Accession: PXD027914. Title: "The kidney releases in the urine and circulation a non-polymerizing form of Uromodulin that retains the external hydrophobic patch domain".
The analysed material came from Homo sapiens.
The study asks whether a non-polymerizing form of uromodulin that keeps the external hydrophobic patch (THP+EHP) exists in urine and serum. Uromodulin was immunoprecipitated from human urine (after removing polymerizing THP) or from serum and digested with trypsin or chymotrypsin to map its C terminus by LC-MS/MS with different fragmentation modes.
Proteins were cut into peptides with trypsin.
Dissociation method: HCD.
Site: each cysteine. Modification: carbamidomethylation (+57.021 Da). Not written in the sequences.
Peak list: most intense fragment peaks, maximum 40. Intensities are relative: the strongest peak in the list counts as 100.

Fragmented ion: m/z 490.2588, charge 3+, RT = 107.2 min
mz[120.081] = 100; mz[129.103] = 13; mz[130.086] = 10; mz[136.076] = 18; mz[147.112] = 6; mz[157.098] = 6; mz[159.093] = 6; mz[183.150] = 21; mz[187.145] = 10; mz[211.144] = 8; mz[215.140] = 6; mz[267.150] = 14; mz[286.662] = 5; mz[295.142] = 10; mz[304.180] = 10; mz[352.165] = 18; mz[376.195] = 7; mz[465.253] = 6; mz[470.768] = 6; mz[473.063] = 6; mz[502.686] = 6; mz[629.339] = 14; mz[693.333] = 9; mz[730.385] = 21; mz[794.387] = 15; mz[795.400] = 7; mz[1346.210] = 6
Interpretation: FFGLPITGM[+15.9949]LNSR [almost certain]
Formula: C67H105N17O18S; Calculated mass: 1467.7544 Da; Error: +0.1 ppm; Backbone bonds with an ion: 6 of 12; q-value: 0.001; From protein: Matrilysin (MMP7, P09237); Location: 65-77; Taxon: Homo sapiens; Precursor neutral mass: 1467.755 Da
Peak labels: imm(F) 120.081, y7-64 730.385, internal LP-28 183.150, b3 352.165, y7 794.387, a2 267.150, y6-64 629.339, b2 295.142, internal IT-28 187.145, y6 693.333, internal LP 211.144, y3 376.195, b4 465.253, internal IT 215.140